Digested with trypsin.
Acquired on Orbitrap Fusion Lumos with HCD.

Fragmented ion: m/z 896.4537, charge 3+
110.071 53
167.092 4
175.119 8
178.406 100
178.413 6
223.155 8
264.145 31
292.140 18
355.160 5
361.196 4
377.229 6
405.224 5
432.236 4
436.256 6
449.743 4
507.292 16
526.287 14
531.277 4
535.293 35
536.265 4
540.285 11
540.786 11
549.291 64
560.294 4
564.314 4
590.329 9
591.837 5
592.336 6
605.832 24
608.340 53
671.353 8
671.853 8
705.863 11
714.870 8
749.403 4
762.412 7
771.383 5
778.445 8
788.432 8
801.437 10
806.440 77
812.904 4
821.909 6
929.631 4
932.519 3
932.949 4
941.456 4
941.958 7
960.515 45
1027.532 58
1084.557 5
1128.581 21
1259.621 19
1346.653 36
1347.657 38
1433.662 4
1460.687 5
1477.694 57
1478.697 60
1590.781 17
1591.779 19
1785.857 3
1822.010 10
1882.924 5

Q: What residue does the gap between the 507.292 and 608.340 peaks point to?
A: A difference of 101.048 is observed; it matches threonine (T), residue mass 101.048.

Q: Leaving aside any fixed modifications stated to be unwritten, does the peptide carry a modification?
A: Yes. Modification list: a TMTpro tag on the N-terminus.

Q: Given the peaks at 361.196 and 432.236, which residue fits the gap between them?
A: Observed 71.040, residue mass 71.037, matched to alanine (A).

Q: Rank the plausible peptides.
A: (tmtpro)-MATPTPGHIMSMTPEQLQAWR
Probability correct: 99%
Close rivals: nothing close

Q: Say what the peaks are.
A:
175.119 y1
361.196 y2
432.236 y3
560.294 y4
801.437 y6
1027.532 y8
1128.581 y9
1259.621 y10
1346.653 y11
1477.694 y12
1590.781 y13
941.456 y16^2
436.256 b1
507.292 b2
608.340 b3
806.440 b5
960.515 b7
549.291 b8^2
605.832 b9^2
671.353 b10^2
714.870 b11^2
932.949 y16-17^2
590.329 b3-18
788.432 b5-18
540.285 b8-18^2
705.863 b11-18^2
771.383 b12-18^2
821.909 b13-18^2
778.445 a5
932.519 a7
292.140 int(PGH)
355.160 int(PEQ)
405.224 int(PGHI)
536.265 int(PGHIM)
110.071 H immonium
540.786 b8-18^2 isotope
671.853 b10^2 isotope
941.958 y16^2 isotope
1347.657 y11 isotope
1478.697 y12 isotope
1591.779 y13 isotope